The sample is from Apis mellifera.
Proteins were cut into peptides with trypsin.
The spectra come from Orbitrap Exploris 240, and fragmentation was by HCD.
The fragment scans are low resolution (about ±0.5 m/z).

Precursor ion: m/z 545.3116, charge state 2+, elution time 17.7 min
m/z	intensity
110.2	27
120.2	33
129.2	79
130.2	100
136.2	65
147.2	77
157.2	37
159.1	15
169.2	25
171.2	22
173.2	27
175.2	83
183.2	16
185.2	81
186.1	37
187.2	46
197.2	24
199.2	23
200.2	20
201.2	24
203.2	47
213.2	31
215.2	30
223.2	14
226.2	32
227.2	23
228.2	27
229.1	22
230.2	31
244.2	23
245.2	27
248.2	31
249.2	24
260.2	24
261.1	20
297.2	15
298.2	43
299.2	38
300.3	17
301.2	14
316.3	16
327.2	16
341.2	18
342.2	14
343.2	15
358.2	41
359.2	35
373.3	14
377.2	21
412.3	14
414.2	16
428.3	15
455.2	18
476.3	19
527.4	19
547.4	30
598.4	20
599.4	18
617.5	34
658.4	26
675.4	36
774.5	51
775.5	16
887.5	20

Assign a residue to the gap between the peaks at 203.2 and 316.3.
A gap of 113.1 fits leucine or isoleucine (L/I), residue mass 113.1.

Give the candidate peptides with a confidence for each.
TTIVQAVETK - confident, 99%

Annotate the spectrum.
129.2 is y1-H2O; 147.2 is y1; 175.2 is a2; 185.2 is b2-H2O; 203.2 is b2; 248.2 is y2; 298.2 is b3-H2O; 316.3 is b3; 377.2 is y3; 476.3 is y4; 547.4 is y5; 658.4 is y6-NH3; 675.4 is y6; 774.5 is y7; 775.5 is y7+i; 887.5 is y8

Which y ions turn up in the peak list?
y1, y2, y3, y4, y5, y6, y7 and y8.

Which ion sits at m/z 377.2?
The peak at m/z 377.2 is the ion y3, which here means the last 3 residues (ETK), charge 1+.

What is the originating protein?
Complex III assembly factor LYRM7 isoform X1 (726662, A0A7M7GSW9), residues 70 to 79.